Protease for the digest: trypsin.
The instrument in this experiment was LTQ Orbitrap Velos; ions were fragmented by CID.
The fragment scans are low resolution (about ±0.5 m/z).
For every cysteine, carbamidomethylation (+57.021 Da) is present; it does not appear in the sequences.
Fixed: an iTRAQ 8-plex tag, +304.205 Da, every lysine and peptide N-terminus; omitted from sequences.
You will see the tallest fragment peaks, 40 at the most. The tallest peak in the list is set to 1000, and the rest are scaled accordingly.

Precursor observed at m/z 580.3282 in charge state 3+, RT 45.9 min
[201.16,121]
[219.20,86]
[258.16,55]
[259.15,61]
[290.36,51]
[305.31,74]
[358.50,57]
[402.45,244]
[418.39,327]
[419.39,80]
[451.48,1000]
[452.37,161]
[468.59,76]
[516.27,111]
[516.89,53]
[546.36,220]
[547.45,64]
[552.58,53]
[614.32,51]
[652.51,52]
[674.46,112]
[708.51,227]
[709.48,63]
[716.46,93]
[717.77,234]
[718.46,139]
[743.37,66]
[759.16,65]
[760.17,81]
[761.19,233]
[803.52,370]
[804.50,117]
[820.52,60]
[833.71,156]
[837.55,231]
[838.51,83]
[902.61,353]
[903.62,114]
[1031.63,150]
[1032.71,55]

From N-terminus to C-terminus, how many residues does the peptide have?
It has 9 residues.

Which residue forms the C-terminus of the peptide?
The residue is lysine (K).

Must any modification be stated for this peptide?
No, none.

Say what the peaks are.
290.36 -> y2^2, 402.45 -> b4^2, 418.39 -> b1, 451.48 -> y1, 452.37 -> y1 13C, 516.27 -> b6^2, 546.36 -> b2, 547.45 -> b2 13C, 652.51 -> y8-H2O^2, 674.46 -> b3, 708.51 -> y3, 709.48 -> y3 13C, 803.52 -> b4, 804.50 -> b4 13C, 820.52 -> y4-NH3, 837.55 -> y4, 838.51 -> y4 13C, 902.61 -> b5, 903.62 -> b5 13C, 1031.63 -> b6, 1032.71 -> b6 13C

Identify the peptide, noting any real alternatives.
IQQEVEEQK, 99%

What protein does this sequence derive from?
IQ calmodulin-binding motif-containing protein 1 (Iqcb1, A0A8I5ZLP5, Rattus norvegicus), residues 285 to 293; the same sequence is also encoded elsewhere (other genes: 1).

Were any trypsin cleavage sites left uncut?
No missed sites.

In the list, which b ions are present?
b1, b2, b3, b4, b5 and b6.

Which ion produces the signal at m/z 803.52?
The signal at m/z 803.52 corresponds to b4, namely the first 4 residues (IQQE), charge 1+.